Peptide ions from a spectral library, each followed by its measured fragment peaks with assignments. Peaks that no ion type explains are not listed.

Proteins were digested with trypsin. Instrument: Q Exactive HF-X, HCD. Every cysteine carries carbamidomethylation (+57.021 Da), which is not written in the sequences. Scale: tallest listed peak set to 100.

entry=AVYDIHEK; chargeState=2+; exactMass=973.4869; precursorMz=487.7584
102.057(3) <Imm-E>;110.073(12) <Imm-H>;129.104(19) <y1-H2O+>;130.088(6) <y1-NH3+>;136.078(28) <Imm-Y>;143.120(100) <a2+>
147.115(10) <y1+>;171.115(21) <b2+>;251.154(4) <IH internal>;258.150(5) <y2-H2O+>;267.113(4) <HE internal>;276.159(6) <y2+>
380.197(3) <IHE internal>;402.703(10) <y6++>;413.220(13) <y3+>;452.237(3) <y7++>;526.305(20) <y4+>;529.248(8) <YDIH internal>
641.334(17) <y5+>;786.389(2) <y6-H2O+>;804.399(51) <y6+>
//
How sure: 99%

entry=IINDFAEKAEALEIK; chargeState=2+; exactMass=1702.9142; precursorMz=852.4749
120.082(27) <Imm-F>;129.104(58) <y1-H2O+>;130.088(24) <y1-NH3+>;147.115(71) <y1+>;199.183(100) <a2+>;215.142(32) <LE-CO internal>
227.179(64) <b2+>;228.137(38) <IN internal>;230.079(48) <ND internal>;242.189(17) <y2-H2O+>;243.137(39) <LE internal>;260.200(78) <y2+>
341.222(22) <b3+>;371.234(20) <y3-H2O+>;377.153(17) <NDF internal>;389.245(22) <y3+>;456.252(32) <b4+>;490.236(15) <INDF internal>
502.331(13) <y4+>;573.369(24) <y5+>;624.852(21) <y11++>;702.416(16) <y6+>;730.880(12) <y13-NH3++>;739.394(96) <y13++>
773.455(33) <y7+>;795.932(42) <y14++>;843.969(19) <parent-NH3++>;901.549(29) <y8+>;1030.593(31) <y9+>;1101.629(42) <y10+>
1202.613(13) <b11+>;1248.701(22) <y11+>;1363.729(13) <y12+>;1364.727(14) <y12+ isotope>;1444.750(19) <b13+>;1477.775(33) <y13+>
//
How sure: 99%

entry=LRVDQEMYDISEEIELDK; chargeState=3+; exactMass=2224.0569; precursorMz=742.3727
102.057(11) <Imm-E>;104.055(36) <Imm-M>;129.104(35) <y1-H2O+>;130.088(12) <y1-NH3+>;136.078(100) <Imm-Y>;147.115(28) <y1+>
262.142(14) <y2+>;371.200(11) <b6++>;375.228(17) <y3+>;484.299(12) <b4+>;504.273(24) <y4+>;612.356(12) <b5+>
617.360(15) <y5+>;746.405(23) <y6+>;872.441(55) <b7+>;875.447(25) <y7+>;962.481(79) <y8+>;1035.509(13) <b8+>
1075.568(16) <y9+>;1150.534(65) <b9+>;1190.594(17) <y10+>
//
How sure: 99%

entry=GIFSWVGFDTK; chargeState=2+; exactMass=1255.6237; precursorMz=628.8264
120.083(100) <Imm-F>;129.104(9) <y1-H2O+>;130.088(4) <y1-NH3+>;143.120(64) <a2+>;147.115(9) <y1+>;159.093(17) <Imm-W>
171.115(25) <b2+>;248.164(23) <y2+>;318.185(9) <b3+>;363.191(11) <y3+>;387.207(4) <b4-H2O+>;405.219(4) <b4+>
510.263(6) <y4+>;567.285(52) <y5+>;666.353(43) <y6+>;852.433(29) <y7+>;939.468(36) <y8+>;1086.540(22) <y9+>
//
How sure: 99%

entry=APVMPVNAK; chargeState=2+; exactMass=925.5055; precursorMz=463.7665
129.104(64) <y1-H2O+>;130.088(21) <y1-NH3+>;141.104(48) <a2+>;147.115(50) <y1+>;169.100(53) <b2+>;201.126(21) <y2-NH3+>
268.169(28) <b3+>;332.199(20) <y3+>;428.248(49) <y8++>;528.321(100) <y5+>;659.363(73) <y6+>;758.434(41) <y7+>
//
How sure: 99%